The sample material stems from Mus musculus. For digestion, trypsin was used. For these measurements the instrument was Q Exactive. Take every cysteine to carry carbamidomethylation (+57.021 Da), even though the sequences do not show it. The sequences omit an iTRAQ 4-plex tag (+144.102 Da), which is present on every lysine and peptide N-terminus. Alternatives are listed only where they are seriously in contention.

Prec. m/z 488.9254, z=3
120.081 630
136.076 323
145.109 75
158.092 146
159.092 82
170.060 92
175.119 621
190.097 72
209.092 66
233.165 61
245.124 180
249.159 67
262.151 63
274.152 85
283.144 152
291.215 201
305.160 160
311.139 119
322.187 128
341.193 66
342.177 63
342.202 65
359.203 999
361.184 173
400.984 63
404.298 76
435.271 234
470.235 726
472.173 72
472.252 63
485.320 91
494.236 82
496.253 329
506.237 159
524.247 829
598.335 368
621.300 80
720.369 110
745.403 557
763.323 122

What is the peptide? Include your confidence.
ESYPVFYLFR
Estimated probability: 99%
Next best: none

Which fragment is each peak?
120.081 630 imm F
136.076 323 imm Y
145.109 75 intact tag
158.092 146 y1-17
159.092 82 n/a
170.060 92 n/a
175.119 621 y1
190.097 72 n/a
209.092 66 n/a
233.165 61 n/a
245.124 180 n/a
249.159 67 n/a
262.151 63 n/a
274.152 85 b1
283.144 152 int FY-28
291.215 201 n/a
305.160 160 y2-17
311.139 119 int FY
322.187 128 y2
341.193 66 n/a
342.177 63 n/a
342.202 65 n/a
359.203 999 n/a
361.184 173 b2
400.984 63 n/a
404.298 76 n/a
435.271 234 y3
470.235 726 n/a
472.173 72 n/a
472.252 63 n/a
485.320 91 n/a
494.236 82 n/a
496.253 329 a3
506.237 159 b3-18
524.247 829 b3
598.335 368 y4
621.300 80 b4
720.369 110 b5
745.403 557 y5
763.323 122 n/a

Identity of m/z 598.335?
Peak m/z 598.335 -> y4: the last 4 residues (YLFR), charge 1+.

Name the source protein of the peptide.
Endoplasmic reticulum resident protein 29 (Erp29, P57759), residues 115 to 124.

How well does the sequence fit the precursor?
The calculated m/z is 488.9263, so the error is -1.9 ppm.

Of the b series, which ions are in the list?
b1, b2, b3, b4 and b5.